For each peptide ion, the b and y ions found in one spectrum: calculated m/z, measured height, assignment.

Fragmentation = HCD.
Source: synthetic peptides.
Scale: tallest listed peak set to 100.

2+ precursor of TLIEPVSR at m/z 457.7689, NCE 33
175.12	13	y1
215.14	29	b2
229.64	4	y4++
262.15	2	y2
328.22	2	b3
361.22	2	y3
457.27	9	b4
458.27	100	y4
587.31	27	y5
700.40	57	y6
813.48	2	y7

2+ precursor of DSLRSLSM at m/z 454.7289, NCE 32
150.06	100	y1
203.07	14	b2
237.09	49	y2
280.15	2	b5++
336.69	1	b6++
380.20	2	b7++
472.25	16	b4
559.28	38	b5
593.31	20	y5
672.37	43	b6
706.39	32	y6
759.40	44	b7
793.42	4	y7

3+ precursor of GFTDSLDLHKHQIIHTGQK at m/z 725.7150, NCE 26
147.11	27	y1
205.10	36	b2
306.14	9	b3
433.24	18	y4
531.30	18	y9++
570.30	9	y5
683.38	9	y6
690.34	9	b12++
777.93	27	y13++
796.47	18	y7
834.47	18	y14++
871.95	9	b15++
877.99	45	y15++
935.50	55	y16++
986.02	100	y17++
1061.59	9	y9
1189.68	9	y10

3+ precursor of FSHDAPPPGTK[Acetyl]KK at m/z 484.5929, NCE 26
147.11	1	y1
235.11	3	b2
279.62	3	b5++
328.15	80	b6++
350.72	5	y6++
372.17	3	b3
376.67	28	b7++
399.25	13	y7++
445.31	2	y3
447.77	18	y8++
483.29	4	y9++
487.19	4	b4
540.81	6	y10++
546.36	4	y4
558.23	30	b5
603.38	24	y5
609.34	8	y11++
652.85	3	y12++
655.28	37	b6
700.44	100	y6
752.34	2	b7
797.49	15	y7
894.54	1	y8

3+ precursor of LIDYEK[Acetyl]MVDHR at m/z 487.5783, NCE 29
175.12	8	y1
227.18	12	b2
312.18	41	y2
342.20	3	b3
414.21	9	y6++
427.20	16	y3
478.73	13	y7++
526.27	18	y4
560.27	24	y8++
617.78	100	y9++
657.31	31	y5
674.32	26	y10++
827.42	20	y6
956.46	14	y7
1119.53	2	y8
1234.55	1	y9